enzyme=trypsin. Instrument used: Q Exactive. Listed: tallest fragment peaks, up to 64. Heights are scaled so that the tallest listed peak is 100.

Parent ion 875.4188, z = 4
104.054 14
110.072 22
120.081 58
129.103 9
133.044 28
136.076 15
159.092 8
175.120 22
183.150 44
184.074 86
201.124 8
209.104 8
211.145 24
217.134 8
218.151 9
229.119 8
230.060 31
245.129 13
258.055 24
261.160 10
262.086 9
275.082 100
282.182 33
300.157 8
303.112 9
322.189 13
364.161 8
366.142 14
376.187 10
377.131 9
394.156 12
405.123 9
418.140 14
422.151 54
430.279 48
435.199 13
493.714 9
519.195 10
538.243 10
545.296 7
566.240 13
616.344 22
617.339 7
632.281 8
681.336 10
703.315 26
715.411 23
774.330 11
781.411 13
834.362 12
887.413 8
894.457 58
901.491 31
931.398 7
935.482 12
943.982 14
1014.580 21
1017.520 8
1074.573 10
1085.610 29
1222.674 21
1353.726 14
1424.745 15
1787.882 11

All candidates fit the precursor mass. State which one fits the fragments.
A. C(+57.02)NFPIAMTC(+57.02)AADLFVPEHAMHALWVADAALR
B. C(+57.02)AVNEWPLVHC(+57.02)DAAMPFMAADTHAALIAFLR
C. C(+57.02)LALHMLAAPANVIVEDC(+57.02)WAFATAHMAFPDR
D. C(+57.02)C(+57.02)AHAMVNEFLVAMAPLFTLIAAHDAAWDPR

The answer is A. How many b and y ions does each candidate match? 22 for A, 1 for B, 2 for C and 1 for D.

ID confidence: confident
Identified fragments:
275.082 b2
894.457 y16²⁺
120.081 immonium F
422.151 b3
430.279 y4
183.150 internal-PI-CO
282.182 internal-PIA
901.491 y8
1085.610 y10
133.044 a1
703.315 b6
258.055 b2-NH3
211.145 internal-PI
715.411 y7
110.072 immonium H
175.120 y1
616.344 y6
1222.674 y11
1014.580 y9
1424.745 y13
943.982 y17²⁺
1353.726 y12
104.054 immonium M
418.140 internal-C(+57.02)AAD
245.129 internal-FP
435.199 internal-PEHA
781.411 y14²⁺
322.189 internal-HAL
566.240 internal-PEHAM
834.362 b7
935.482 y17-NH3²⁺
394.156 a3
1787.882 y16
519.195 b4
376.187 internal-DLF
261.160 internal-LF
405.123 b3-NH3
303.112 internal-C(+57.02)AA
262.086 internal-TC(+57.02)
229.119 internal-DL
217.134 internal-FP-CO
159.092 immonium W
1017.520 y18²⁺
632.281 b5
201.124 internal-DL-CO
300.157 y6-NH3²⁺
364.161 internal-PEH
209.104 internal-HA
545.296 y5